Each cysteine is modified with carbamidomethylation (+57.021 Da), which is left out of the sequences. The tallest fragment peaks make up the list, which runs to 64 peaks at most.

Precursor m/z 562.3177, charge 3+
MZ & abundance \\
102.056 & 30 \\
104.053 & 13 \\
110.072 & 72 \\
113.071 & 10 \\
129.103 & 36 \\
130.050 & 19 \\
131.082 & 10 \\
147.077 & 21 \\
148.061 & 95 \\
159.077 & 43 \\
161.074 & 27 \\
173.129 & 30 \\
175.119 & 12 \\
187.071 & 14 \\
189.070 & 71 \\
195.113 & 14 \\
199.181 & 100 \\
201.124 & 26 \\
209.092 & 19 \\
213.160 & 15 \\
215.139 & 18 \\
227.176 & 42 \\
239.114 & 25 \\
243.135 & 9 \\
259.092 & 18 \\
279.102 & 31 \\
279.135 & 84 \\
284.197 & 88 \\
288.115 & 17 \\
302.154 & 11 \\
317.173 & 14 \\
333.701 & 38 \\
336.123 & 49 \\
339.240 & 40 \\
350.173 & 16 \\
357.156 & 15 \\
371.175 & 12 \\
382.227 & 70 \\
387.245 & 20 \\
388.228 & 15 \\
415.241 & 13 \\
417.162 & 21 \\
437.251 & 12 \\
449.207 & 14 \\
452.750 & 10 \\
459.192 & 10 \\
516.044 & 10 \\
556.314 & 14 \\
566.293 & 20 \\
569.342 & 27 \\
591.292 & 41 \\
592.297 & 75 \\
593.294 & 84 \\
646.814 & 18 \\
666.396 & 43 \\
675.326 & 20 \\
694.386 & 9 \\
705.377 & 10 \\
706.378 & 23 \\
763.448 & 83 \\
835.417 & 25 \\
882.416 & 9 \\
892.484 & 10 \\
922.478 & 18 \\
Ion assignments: 569.342 [y5], 666.396 [y6], 333.701 [y6++], 763.448 [y7], 382.227 [y7++], 892.484 [y8], 239.114 [b2], 437.251 [b4], 566.293 [b5], 694.386 [b6], 102.056 [y1-H2O], 388.228 [b7-H2O++], 452.750 [b8-H2O++], 556.314 [parent-H2O+++], 110.072 [imm H]
Putative peptide: HTVVEKVEPPPVRPT
ID confidence: 0.99
Other candidates: none in contention
Modified residues: none
Precursor error: +0.3 ppm
Bonds covered: 8 of 14

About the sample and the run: The sample comes from Marchantia polymorpha. Proteins were cut into peptides with trypsin. Setup: Q Exactive, HCD.